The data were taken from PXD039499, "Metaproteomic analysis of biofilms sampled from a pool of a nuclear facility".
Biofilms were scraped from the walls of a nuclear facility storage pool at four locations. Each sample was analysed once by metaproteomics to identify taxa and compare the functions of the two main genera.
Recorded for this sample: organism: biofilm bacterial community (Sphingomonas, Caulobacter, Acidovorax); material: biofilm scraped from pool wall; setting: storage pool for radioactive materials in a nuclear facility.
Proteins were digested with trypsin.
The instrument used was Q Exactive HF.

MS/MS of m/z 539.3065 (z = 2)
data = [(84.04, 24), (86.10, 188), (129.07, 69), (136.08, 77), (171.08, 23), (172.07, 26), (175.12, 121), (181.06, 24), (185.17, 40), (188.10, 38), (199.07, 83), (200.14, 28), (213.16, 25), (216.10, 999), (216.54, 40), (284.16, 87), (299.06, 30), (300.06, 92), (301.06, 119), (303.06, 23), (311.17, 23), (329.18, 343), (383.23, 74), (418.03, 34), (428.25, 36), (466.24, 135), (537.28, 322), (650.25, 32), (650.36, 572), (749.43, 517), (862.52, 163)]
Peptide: TNIVIAGYAR, probability 99%
Calculated mass: 1076.5978 Da
Precursor mass error: +0.6 ppm
Share of listed intensity explained: 85%
Order not shown by the fragments: T1-N2, G7-A9
Peak identities: 175.12 (y1), 466.24 (y4), 537.28 (y5), 650.36 (y6), 749.43 (y7), 862.52 (y8), 216.10 (b2), 329.18 (b3), 428.25 (b4), 199.07 (b2-NH3), 311.17 (b3-H2O), 188.10 (a2), 129.07 (int(AG)), 185.17 (int(IV-CO)), 213.16 (int(IV)), 86.10 (Imm-L/I), 136.08 (Imm-Y)